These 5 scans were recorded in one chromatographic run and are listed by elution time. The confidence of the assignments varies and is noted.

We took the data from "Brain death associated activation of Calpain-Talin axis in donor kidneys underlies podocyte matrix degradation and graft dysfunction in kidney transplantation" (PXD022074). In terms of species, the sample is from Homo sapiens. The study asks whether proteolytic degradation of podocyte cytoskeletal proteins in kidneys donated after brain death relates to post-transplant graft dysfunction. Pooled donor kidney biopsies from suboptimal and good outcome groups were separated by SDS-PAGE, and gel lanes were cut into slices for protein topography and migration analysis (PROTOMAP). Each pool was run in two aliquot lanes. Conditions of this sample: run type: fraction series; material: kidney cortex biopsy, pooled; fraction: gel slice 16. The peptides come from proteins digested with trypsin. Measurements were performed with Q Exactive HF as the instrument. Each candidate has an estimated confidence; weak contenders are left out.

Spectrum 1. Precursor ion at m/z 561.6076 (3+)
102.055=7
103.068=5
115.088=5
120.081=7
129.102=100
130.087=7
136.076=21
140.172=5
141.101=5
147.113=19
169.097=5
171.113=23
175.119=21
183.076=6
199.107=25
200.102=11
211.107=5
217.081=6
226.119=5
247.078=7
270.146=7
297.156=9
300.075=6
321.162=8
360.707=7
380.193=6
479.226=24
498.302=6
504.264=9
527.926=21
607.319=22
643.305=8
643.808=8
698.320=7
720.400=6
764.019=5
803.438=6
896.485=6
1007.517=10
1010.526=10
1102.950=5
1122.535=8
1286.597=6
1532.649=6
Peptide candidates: no peptide assigned

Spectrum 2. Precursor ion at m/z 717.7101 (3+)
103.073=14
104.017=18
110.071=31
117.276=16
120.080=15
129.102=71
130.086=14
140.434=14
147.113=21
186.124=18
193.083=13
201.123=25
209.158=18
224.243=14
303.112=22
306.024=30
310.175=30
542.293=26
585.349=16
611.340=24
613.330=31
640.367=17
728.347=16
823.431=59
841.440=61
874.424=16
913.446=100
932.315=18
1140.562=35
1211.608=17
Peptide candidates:
1. EVAGKGDALVAGGIC(+71.04)QTSIYK, 40%
Ion assignments: 129.102 (y1-H2O+), 130.086 (y1-NH3+), 147.113 (y1+), 186.124 (int(GK)), 201.123 (a2+), 303.112 (int(C(+71.04)Q)), 310.175 (y2+), 542.293 (b6+), 611.340 (y5+), 728.347 (b8+), 823.431 (b9-H2O+), 841.440 (b9+), 913.446 (y7+), 1140.562 (y10+), 1211.608 (y11+)

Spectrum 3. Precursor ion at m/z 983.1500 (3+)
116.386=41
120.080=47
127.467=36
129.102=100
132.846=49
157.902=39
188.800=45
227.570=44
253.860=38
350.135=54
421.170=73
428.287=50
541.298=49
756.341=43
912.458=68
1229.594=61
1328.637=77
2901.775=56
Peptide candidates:
1. DPSKIKWGDAGAEYVVESTGVFTTMEK selected as M+2, 60%
Ion assignments: 120.080 (imm F), 129.102 (y1-H2O+), 421.170 (int(GAEY)), 541.298 (b5+), 912.458 (y8+), 1229.594 (y11+), 1328.637 (y12+)

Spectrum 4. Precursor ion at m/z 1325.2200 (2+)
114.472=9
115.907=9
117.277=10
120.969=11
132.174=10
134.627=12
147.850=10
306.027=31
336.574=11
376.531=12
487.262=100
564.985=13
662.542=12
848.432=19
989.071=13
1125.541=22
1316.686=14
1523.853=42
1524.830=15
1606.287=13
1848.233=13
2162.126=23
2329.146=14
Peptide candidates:
1. LVALLNTLDRWIDETPPVDQPSR selected as M+1, 60%
Ion assignments: 487.262 (y4+), 848.432 (y14++), 1125.541 (y10+), 1523.853 (b13+), 2162.126 (b19+)

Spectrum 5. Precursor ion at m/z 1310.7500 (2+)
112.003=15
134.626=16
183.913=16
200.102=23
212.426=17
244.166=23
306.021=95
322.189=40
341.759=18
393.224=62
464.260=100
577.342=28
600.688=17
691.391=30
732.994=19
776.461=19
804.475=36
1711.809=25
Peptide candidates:
1. ALHAAIGGIPLLAGEYIILC(+57.02)SEIPK selected as M+1, 90%
Ion assignments: 244.166 (y2+), 322.189 (b3+), 393.224 (b4+), 464.260 (b5+), 577.342 (b6+), 691.391 (b8+), 804.475 (b9+)